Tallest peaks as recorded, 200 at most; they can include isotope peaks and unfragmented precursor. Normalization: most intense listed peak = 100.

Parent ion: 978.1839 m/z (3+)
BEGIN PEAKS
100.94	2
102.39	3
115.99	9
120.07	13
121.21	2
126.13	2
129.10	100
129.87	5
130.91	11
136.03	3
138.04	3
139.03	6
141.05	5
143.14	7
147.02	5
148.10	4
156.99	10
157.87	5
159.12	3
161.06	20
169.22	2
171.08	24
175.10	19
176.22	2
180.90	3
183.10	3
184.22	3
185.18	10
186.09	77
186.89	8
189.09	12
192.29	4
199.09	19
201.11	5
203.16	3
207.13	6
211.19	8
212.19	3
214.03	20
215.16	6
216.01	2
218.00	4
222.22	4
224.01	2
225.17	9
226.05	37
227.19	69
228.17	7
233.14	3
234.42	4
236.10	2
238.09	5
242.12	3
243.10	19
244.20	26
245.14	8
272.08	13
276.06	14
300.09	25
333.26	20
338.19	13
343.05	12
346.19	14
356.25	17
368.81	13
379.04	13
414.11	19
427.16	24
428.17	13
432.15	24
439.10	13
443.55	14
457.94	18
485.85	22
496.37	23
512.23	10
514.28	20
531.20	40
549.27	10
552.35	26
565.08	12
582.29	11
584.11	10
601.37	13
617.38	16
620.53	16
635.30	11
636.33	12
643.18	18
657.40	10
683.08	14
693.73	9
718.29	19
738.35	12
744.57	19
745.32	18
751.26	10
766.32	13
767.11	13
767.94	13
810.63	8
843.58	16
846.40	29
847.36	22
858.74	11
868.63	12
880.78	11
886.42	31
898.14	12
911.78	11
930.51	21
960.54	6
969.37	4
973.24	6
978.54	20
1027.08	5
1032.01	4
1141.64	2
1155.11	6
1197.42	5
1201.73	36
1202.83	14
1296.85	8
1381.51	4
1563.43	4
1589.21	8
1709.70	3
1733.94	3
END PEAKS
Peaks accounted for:
m/z 120.07: F immonium
m/z 161.06: a2
m/z 171.08: b2-18
m/z 175.10: y1
m/z 189.09: b2
m/z 201.11: y3^2
m/z 300.09: b3-18
m/z 414.11: b4-18
m/z 432.15: b4
m/z 512.23: y15^3
m/z 514.28: b5-17
m/z 531.20: b5
m/z 601.37: y12^2
m/z 683.08: y20^3
m/z 693.73: y14^2
m/z 744.57: y7
m/z 843.58: y8
m/z 886.42: b8
m/z 930.51: y9
m/z 1201.73: y12 or y23^2
Suggested sequence: STENVNKLPELSSFGKPSSSVQGTGLIR (99%)
Mods: none
Chemical formula: C126H210N36O44
Monoisotopic mass: 2931.5302 Da
Error: -0.1 ppm
Intensity explained: 23%
Backbone bonds with an ion: 12 of 27
Precursor neutral mass: 2931.530 Da
Residues the ladder does not order: S1-T2, E3-N4, N6-L8, P9-S13, G15-K16, P17-S19, Q22-G25

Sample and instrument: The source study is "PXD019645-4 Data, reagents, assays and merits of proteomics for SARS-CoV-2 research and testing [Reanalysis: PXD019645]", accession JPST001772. Spectral libraries for DIA and PRM assays of viral proteins were also generated. Proteins were cut into peptides with trypsin. Spectra from Orbitrap Fusion Lumos. Fragment m/z values are accurate only to about 0.5.